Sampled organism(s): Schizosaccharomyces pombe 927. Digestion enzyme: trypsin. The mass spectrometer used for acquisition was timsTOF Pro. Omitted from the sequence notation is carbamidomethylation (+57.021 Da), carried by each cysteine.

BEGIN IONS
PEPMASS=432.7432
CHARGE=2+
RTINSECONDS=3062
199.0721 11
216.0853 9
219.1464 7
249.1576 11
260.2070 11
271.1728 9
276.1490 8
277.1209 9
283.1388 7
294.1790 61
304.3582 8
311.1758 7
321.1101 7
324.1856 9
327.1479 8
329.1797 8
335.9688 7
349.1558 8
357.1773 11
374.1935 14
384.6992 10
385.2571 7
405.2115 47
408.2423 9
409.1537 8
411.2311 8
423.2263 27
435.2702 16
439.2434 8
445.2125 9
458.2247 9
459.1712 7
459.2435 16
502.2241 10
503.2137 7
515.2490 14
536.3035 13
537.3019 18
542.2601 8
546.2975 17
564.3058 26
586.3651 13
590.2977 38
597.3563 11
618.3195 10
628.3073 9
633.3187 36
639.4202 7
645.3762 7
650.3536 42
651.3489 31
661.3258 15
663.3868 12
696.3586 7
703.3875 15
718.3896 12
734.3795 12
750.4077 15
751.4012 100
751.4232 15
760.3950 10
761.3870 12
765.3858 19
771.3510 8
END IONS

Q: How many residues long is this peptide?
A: It has 7 residues.

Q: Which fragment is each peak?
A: 294.1790 -> y2, 423.2263 -> y3, 536.3035 -> y4, 650.3536 -> y5, 751.4012 -> y6, 329.1797 -> b3, 718.3896 -> b6, 405.2115 -> y3-H2O, 633.3187 -> y5-NH3, 734.3795 -> y6-NH3, 311.1758 -> b3-H2O, 357.1773 -> internal NIE, 458.2247 -> internal TNIE

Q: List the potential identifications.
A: LTNIEFK, 0.99

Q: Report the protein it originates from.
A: Fumarate hydratase, mitochondrial (fum1, O94552), residues 308 to 314.

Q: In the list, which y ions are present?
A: y2, y3, y4, y5 and y6.